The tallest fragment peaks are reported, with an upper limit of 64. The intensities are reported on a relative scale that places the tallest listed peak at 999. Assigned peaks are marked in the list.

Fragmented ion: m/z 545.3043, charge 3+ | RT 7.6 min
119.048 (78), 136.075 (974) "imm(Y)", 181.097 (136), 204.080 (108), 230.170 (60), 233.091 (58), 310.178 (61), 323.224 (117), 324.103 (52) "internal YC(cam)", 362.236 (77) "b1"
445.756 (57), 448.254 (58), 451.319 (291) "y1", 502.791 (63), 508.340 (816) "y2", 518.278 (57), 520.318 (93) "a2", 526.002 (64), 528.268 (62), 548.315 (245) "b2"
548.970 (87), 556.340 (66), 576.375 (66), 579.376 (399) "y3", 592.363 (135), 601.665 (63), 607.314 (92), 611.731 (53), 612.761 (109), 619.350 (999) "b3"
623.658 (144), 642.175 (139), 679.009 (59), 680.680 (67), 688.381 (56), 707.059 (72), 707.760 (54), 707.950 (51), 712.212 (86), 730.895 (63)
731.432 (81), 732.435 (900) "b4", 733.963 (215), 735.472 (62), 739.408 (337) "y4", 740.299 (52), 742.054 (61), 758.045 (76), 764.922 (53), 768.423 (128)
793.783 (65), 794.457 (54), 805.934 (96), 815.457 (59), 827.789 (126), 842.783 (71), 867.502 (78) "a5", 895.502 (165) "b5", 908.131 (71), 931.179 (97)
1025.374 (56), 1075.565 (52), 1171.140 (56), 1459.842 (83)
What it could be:
* (tmtpro)-GWALYC(cam)AGK(tmtpro) (0.99)
Calculated monoisotopic mass: 1632.8943 Da
Backbone bonds with an ion: 8 of 8
Source protein: Sepiapterin reductase (SPR, P35270)
Residues whose order the peaks leave open: none

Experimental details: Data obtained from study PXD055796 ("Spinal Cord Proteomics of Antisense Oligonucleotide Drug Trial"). This sample is of Homo sapiens origin. Experimental condition: run type: fraction series; material: spinal cord tissue; extract: high-pH reversed-phase peptide fraction; fraction: 28. The protein sample was treated with trypsin for digestion. The instrument was Orbitrap Astral, and the fragmentation method was HCD.